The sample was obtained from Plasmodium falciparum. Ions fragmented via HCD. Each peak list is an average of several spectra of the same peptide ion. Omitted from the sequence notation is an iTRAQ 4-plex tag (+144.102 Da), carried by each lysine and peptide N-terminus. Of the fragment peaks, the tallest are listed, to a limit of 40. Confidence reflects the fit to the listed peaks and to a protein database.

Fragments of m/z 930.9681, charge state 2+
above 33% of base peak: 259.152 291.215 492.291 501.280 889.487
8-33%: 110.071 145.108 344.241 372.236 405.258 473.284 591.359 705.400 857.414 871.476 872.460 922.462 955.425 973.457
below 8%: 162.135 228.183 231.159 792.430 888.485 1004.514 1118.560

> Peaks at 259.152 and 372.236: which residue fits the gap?
Observed 113.084, residue mass 113.084, matched to leucine or isoleucine (L/I).

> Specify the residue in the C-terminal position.
Residue: lysine (K).

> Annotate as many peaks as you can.
291.22 = y1 +K; 405.26 = y2 +N; 492.29 = y3 +S; 591.36 = y4 +V; 705.40 = y5 +N; 792.43 = y6 +S; 889.49 = y7 +P; 1004.51 = y8 +D; 1118.56 = y9 +N; 259.15 = b1 +N; 372.24 = b2 +L; 501.28 = b3 +E; 871.48 = y7-H2O; 872.46 = y7-NH3; 955.43 = b7-NH3; 231.16 = a1; 344.24 = a2; 473.28 = a3; 922.46 = precursor-NH3++; 145.11 = cleaved tag

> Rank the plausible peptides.
NLEQNNDPSNVSNK
ID confidence: 99%
Competing matches: nothing close

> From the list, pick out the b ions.
b1, b2 and b3.

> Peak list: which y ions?
y1, y2, y3, y4, y5, y6, y7, y8 and y9.

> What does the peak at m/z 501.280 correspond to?
The ion observed at m/z 501.280 is b3. It represents the first 3 residues (NLE), charge 1+.